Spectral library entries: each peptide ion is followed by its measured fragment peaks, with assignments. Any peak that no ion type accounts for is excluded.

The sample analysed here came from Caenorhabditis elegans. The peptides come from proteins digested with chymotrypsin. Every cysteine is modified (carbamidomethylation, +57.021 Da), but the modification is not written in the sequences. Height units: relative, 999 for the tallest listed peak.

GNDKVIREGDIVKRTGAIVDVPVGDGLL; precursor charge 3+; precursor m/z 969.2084
(169.133 75) <int(VP-CO)>, (171.113 12) <int(GL)>, (173.056 12) <int(GD)>, (197.128 44) <int(VP)>,
(230.077 29) <int(ND)>, (245.186 27) <y2>, (254.150 32) <int(PVG)>, (286.139 14) <int(GDI)>,
(343.161 41) <int(GDGL)>, (369.177 85) <int(PVGD)>, (426.198 43) <int(PVGDG)>, (456.247 20) <y5-H2O>,
(474.259 13) <y5>, (514.261 24) <b5>, (539.283 33) <int(PVGDGL)>, (542.771 22) <b10++>,
(599.316 13) <b11++>, (652.371 13) <y7-H2O>, (670.378 81) <y7>, (905.503 51) <b17++>,
(1084.540 124) <b10>, (1109.618 15) <b21-H2O++>, (1208.180 16) <b23-NH3++>, (1895.087 47) <a18>,
(1923.080 35) <b18>, (1994.152 45) <a19>, (2022.149 49) <b19>, (2119.171 67) <b20-H2O>,
(2137.175 999) <b20>, (2208.245 72) <a21>, (2219.230 32) <b21-NH3>, (2236.242 327) <b21>,
(2333.303 61) <b22>, (2404.372 84) <a23>, (2432.356 43) <b23>, (2489.389 31) <b24>,
(2604.418 36) <b25>, (2633.432 24) <a26>, (2661.433 130) <b26>
Match confidence: very high

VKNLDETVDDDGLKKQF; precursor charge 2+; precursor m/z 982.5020
(200.140 245) <int(NL-CO)>, (228.134 460) <int(NL)>, (228.171 894) <b2>, (242.187 170) <int(LK)>,
(245.077 151) <int(DE)>, (257.161 212) <int(KQ)>, (257.197 554) <int(KK)>, (276.134 654) <y2-H2O>,
(294.145 579) <y2>, (325.187 190) <b3-NH3>, (328.114 222) <int(DET-H2O)>, (342.214 999) <b3>,
(343.160 228) <int(NLD)>, (346.125 264) <int(DET)>, (356.230 166) <int(KNL)>, (385.255 171) <int(KKQ)>,
(403.110 195) <int(DDDG)>, (422.241 870) <y3>, (427.303 394) <a4>, (455.298 311) <b4>,
(471.253 262) <int(KNLD)>, (542.330 177) <a5>, (550.335 684) <y4>, (570.326 384) <b5>,
(699.373 208) <b6>, (703.411 183) <y6-NH3>, (720.441 432) <y6>, (800.415 186) <b7>,
(835.474 282) <y7>, (950.493 414) <y8>, (1065.521 622) <y9>, (1164.590 453) <y10>,
(1265.640 569) <y11>, (1394.689 373) <y12>, (1509.712 614) <y13>, (1622.789 499) <y14>,
(1736.837 565) <y15>
Match confidence: very high